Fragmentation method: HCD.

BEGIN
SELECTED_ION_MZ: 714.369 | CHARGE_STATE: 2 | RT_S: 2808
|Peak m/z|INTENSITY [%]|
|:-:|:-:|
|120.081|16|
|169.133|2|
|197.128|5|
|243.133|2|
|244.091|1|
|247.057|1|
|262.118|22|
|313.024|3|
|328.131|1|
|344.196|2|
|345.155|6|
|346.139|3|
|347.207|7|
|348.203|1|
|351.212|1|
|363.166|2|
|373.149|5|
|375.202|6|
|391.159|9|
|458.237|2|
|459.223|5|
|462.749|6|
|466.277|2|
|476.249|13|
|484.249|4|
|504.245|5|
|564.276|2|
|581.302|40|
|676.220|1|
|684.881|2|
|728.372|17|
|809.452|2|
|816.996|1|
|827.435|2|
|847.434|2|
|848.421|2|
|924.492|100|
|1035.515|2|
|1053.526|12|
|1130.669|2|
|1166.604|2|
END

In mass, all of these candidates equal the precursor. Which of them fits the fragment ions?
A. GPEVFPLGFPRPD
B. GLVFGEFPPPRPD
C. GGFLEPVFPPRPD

Which one? C, GGFLEPVFPPRPD. Matched b and y fragment ions: 1 for A, 3 for B and 12 for C.

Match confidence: confident
Interpreted peaks: 120.081 (imm(F)), 169.133 (int(PV-CO)), 197.128 (int(PV)), 243.133 (int(LE)), 262.118 (b3+), 344.196 (int(PVF)), 347.207 (a4+), 351.212 (int(PPR)), 375.202 (b4+), 462.749 (y8++), 476.249 (a5+), 484.249 (y4+), 504.245 (b5+), 564.276 (y5-NH3+), 581.302 (y5+), 728.372 (y6+), 827.435 (y7+), 847.434 (b8+), 924.492 (y8+), 1035.515 (y9-H2O+), 1053.526 (y9+), 1166.604 (y10+)